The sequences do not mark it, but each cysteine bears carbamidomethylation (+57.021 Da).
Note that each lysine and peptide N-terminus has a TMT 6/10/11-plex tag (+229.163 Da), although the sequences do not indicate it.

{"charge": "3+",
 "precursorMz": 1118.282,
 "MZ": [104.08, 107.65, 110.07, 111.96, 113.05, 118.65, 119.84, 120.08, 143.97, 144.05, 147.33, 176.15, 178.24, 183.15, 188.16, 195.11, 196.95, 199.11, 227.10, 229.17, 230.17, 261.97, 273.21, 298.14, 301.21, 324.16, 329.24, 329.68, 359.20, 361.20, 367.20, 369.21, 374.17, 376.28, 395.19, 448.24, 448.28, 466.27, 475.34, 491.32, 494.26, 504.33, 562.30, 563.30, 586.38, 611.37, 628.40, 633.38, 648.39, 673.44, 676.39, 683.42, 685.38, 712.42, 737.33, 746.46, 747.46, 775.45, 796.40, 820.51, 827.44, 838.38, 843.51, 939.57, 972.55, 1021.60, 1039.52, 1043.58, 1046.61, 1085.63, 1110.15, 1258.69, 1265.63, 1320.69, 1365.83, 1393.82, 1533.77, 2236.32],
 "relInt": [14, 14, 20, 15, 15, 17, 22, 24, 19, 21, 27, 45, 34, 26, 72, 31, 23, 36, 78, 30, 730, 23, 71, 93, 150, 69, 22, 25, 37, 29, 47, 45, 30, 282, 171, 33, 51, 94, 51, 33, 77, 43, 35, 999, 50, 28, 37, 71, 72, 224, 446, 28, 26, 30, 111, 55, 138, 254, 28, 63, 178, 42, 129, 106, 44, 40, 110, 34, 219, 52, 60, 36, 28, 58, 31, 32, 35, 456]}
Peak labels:
mz,ion
376.28,y1+ +K
475.34,y2+ +V
673.44,y4+ +PT
820.51,y5+ +F
1046.61,y7+ +PE
1258.69,y9+ +PD
301.21,b1+ +A
448.28,b2+ +F
563.30,b3+ +D
676.39,b4+ +L
775.45,b5+ +V
273.21,a1+
648.39,a4+
747.46,a5+
195.11,internal PP
199.11,internal PT
227.10,internal PE
298.14,internal PEA
324.16,internal PPE
374.17,internal PEF
395.19,internal PPEA
494.26,internal PPEAV
712.42,internal PEQK
827.44,internal PEQKD
230.17,intact tag
Matches:
1. AFDLVPPEAVPEQKDPDPEFPTVK	strong
Elemental formula: C147[13C]12H245N30[15N]3O45 | Calculated monoisotopic mass: 3351.8211 Da | Bond coverage: 11 of 23 | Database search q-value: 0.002 | From protein: Phosphopentomutase (PGM2, Q96G03) | Residues: 269-292 | Species: Homo sapiens | Order not fixed by the main ion series: P6-D15, P16-D17, P18-E19, P21-T22

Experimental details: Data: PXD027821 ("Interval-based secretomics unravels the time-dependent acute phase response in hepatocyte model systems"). Species sampled: Homo sapiens. Sample details: material: secretome (cell culture supernatant). Cleavage enzyme: trypsin. Instrument of acquisition: Q Exactive.